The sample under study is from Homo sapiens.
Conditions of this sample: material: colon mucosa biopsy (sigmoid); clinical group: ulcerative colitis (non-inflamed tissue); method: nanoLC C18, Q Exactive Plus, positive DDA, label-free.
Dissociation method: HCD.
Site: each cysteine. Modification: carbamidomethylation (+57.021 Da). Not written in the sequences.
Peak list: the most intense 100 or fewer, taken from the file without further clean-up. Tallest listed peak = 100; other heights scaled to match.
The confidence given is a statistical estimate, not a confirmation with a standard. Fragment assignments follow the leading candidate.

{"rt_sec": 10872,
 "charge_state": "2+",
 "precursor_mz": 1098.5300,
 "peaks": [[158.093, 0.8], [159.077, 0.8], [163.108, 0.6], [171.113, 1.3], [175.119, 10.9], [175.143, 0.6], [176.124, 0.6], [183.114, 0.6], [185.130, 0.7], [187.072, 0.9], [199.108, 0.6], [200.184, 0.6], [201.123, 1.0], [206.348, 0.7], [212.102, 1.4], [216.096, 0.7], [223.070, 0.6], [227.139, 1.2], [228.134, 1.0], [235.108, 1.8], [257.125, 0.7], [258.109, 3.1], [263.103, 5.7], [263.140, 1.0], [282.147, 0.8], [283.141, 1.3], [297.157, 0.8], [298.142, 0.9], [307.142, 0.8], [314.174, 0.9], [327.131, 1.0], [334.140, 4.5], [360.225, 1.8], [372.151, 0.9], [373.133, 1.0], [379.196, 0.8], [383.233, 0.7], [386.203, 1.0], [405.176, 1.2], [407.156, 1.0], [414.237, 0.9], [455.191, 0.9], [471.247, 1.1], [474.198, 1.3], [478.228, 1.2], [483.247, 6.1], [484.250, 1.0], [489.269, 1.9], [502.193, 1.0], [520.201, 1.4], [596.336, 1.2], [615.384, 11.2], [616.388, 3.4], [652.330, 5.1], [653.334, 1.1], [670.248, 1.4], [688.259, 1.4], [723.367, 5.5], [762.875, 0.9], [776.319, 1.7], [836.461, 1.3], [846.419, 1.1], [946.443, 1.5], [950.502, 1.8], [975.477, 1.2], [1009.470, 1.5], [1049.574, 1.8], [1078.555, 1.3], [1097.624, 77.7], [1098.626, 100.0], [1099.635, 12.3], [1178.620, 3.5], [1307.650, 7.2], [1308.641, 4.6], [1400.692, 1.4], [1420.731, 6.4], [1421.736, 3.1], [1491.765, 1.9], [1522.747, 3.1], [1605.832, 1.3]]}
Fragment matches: {"360.225": "y3", "489.269": "y4", "652.330": "y5", "723.367": "y6", "836.461": "y7", "950.502": "y8", "1049.574": "y9", "1178.620": "y10", "1307.650": "y11", "1420.731": "y12", "1491.765": "y13", "1605.832": "y14", "263.103": "b2", "334.140": "b3", "405.176": "b4", "520.201": "b5", "776.319": "b8", "471.247": "y4-H2O", "502.193": "b5-H2O", "688.259": "b7-NH3", "235.108": "a2", "159.077": "int DA-CO", "185.130": "int AI", "187.072": "int DA", "228.134": "int NL", "257.125": "int ANA", "258.109": "int DAA", "314.174": "int AIE", "372.151": "int ADAN", "373.133": "int DAAD", "407.156": "int YEN", "653.334": "y5 M+1", "1421.736": "y12 M+1"}
Shortlist:
1. FDAADANAIEEVNLAYENVK, probability 0.99
Elemental formula: C96H146N24O35
Precursor mass error: +3.3 ppm
From protein: Cytoplasmic dynein 1 heavy chain 1 (DYNC1H1, Q14204)
Residues: 512-531
Organism: Homo sapiens
Neutral mass: 2195.045 Da